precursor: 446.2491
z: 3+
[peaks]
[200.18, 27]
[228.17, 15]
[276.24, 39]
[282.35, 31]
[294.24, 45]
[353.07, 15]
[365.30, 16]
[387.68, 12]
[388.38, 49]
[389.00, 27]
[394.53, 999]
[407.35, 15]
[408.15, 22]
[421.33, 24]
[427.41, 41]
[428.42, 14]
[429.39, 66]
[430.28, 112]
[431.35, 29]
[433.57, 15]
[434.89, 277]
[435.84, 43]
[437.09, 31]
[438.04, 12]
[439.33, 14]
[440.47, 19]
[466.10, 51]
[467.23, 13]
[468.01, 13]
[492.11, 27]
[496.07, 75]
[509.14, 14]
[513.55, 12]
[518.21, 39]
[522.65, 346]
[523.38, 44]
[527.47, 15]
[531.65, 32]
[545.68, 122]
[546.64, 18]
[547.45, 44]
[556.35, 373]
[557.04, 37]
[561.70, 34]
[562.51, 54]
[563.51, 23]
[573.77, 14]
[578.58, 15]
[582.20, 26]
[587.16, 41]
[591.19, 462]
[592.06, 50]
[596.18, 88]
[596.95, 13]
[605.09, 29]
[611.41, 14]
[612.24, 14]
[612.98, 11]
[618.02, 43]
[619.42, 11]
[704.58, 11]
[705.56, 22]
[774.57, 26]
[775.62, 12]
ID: GVHLRPDTNVTK [99%]
Modified residues: none; Formula: C57H97N19O18; Monoisotopic mass: 1335.7259 Da; Backbone bonds with an ion: 4 of 11; Precursor neutral mass: 1335.725 Da; Residues the ladder does not order: G1-V2, L4-V10
Marked peaks: 522.65: y9++, 591.19: y10++, 394.53: y10+++, 294.24: b3, 545.68: b10++, 596.18: b11++, 276.24: b3-H2O

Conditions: Derived from Selaginella moellendorffii. Conditions of this sample: run type: fraction series; material: green tissue; extract: native protein extract, size exclusion chromatography; fraction: SEC fraction 23. Protein digestion was performed with trypsin. The data come from Orbitrap Fusion Lumos. Fragment tolerance: 0.5 m/z.